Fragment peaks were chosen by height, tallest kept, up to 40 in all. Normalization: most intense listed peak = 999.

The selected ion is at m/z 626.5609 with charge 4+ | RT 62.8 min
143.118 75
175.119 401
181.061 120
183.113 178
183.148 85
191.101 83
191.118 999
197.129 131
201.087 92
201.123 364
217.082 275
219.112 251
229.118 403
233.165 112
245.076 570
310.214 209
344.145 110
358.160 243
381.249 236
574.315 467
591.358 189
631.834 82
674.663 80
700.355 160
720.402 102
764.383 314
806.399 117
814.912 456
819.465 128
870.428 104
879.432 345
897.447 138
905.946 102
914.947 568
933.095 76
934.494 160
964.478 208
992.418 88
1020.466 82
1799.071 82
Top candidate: AFLDEVAETGAHDGRDVEGFVIR (confident, 99%)
Monoisotopic mass: 2502.2139 Da
Cleavages seen: 14 of 22
Protein match: tRNA ligase (MMYC01_202691, A0A175WA52)
Location: 283-305
Species: Madurella mycetomatis
Measured neutral mass: 2502.214 Da
Ions assigned:
- y1 +R, 175.12
- y5, 591.36
- y6 +E, 720.40
- y7 +V, 819.47
- y8 +D, 934.49
- y10²⁺ +GR, 574.32
- y11²⁺ +D, 631.83
- y12²⁺ +H, 700.36
- y14²⁺ +GA, 764.38
- y15²⁺ +T, 814.91
- y16²⁺ +E, 879.43
- y17²⁺ +A, 914.95
- y18²⁺ +V, 964.48
- b2 +AF, 219.11
- y15-NH3²⁺, 806.40
- y16-H2O²⁺, 870.43
- y17-H2O²⁺, 905.95
- a2, 191.12
- int(AE), 201.09
- int(LD-CO), 201.12
- int(DE-CO), 217.08
- int(LD), 229.12
- int(DE), 245.08
- int(DEV), 344.15
- int(LDE), 358.16

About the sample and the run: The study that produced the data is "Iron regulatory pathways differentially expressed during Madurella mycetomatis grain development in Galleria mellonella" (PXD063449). Taxonomy: Madurella mycetomatis. Experimental condition: strain: MM55; material: mycelia; treatment: iron limitation; time: 7 days; medium: iron-deplete yeast nitrogen base with glucose and glutamine, pH 6.5; extract: SDS lysate, FASP tryptic digest. Digestion enzyme: trypsin. Run on Q Exactive, fragmented with HCD.